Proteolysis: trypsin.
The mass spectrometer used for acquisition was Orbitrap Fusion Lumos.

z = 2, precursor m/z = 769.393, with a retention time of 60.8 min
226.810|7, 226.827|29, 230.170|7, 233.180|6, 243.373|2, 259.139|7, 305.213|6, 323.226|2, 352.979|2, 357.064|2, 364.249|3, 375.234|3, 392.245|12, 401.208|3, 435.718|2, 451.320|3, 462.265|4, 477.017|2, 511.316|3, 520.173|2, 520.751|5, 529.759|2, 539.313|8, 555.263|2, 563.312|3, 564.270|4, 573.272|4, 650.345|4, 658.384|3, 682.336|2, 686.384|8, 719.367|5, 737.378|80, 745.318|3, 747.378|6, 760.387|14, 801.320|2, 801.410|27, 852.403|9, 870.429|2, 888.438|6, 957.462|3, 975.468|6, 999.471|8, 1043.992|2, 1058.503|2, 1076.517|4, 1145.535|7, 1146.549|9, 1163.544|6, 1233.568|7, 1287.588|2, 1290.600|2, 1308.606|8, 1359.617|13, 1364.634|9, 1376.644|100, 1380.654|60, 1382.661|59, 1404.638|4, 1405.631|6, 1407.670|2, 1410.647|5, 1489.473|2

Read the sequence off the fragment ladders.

From precursor m/z 769.393 and charge 2+, the neutral mass comes to 1536.771 Da.

y series, C-terminal residue first, counted from water plus a proton (19.018):
y? 375.234: +356.216 = residues left unassigned
y? 462.265: +87.031 = S
y? 563.312: +101.047 = T
y? 650.345: +87.033 = S
y? 737.378: +87.033 = S
y? 852.403: +115.025 = D
y? 999.471: +147.068 = F
y? 1146.549: +147.078 = F
Going from the last y ion to the whole peptide (MH+): 391.23 = S with the terminal +304.21

b ladder, starting at 1.007 for a proton, read from the N-terminus:
b1 392.245: +391.238 = S with the terminal +304.21
b2 539.313: +147.068 = F
b3 686.384: +147.071 = F
b4 801.410: +115.026 = D
b5 888.438: +87.028 = S
b6 975.468: +87.030 = S
b7 1076.517: +101.049 = T
b8 1163.544: +87.027 = S
Mass difference, last b ion to MH+ minus H2O: 356.22 = residues left unassigned

Result: (tmtpro)-SFFDSSTS(356.216 Da), incomplete where a mass is shown.

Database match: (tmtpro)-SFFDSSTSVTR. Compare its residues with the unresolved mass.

356.216 Da is VTR, whose residues add up to 356.217.
The peptide's calculated mass is 1536.774 Da.

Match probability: 99%
Fragment assignments:
259.139	y2-NH3
305.213	cleaved tag
364.249	a1
375.234	y3
392.245	b1
462.265	y4
511.316	a2
539.313	b2
563.312	y5
650.345	y6
658.384	a3
686.384	b3
719.367	y7-H2O
737.378	y7
760.387	precursor-H2O++
801.410	b4
852.403	y8
870.429	b5-H2O
888.438	b5
957.462	b6-H2O
975.468	b6
999.471	y9
1058.503	b7-H2O
1076.517	b7
1145.535	b8-H2O
1146.549	y10
1163.544	b8